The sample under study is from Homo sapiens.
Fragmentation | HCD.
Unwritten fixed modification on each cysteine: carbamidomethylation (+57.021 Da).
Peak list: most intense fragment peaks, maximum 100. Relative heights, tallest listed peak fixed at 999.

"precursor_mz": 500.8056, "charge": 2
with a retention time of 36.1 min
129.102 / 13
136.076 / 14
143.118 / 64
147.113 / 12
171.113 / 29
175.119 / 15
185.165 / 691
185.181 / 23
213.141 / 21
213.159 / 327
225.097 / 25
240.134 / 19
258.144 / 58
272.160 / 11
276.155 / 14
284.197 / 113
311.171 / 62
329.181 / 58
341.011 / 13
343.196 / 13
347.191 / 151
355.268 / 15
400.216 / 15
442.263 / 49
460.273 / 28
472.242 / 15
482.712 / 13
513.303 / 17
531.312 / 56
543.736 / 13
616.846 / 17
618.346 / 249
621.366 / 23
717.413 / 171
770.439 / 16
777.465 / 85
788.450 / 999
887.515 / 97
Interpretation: LVAVSAIAEK
Assignment confidence: 0.99
Competing matches: n/a
Modified residues: none
Molecular formula: C45H81N11O14
Calculated mass: 999.5964 Da
Intensity explained: 89%
Backbone bonds with an ion: 9 of 9
Taxon: Homo sapiens
Observed mass: 999.597 Da
Fragment annotation:
y1-H2O: 129.10
int VA-CO: 143.12
y1: 147.11
int VA: 171.11
a2: 185.17
b2: 213.16
y2-H2O: 258.14
int SAI: 272.16
y2: 276.16
b3: 284.20
y3-H2O: 329.18
int SAIA: 343.20
y3: 347.19
y4-H2O: 442.26
y4: 460.27
y5-H2O: 513.30
y5: 531.31
y6: 618.35
y7: 717.41
y8-H2O: 770.44
y8: 788.45
y9: 887.52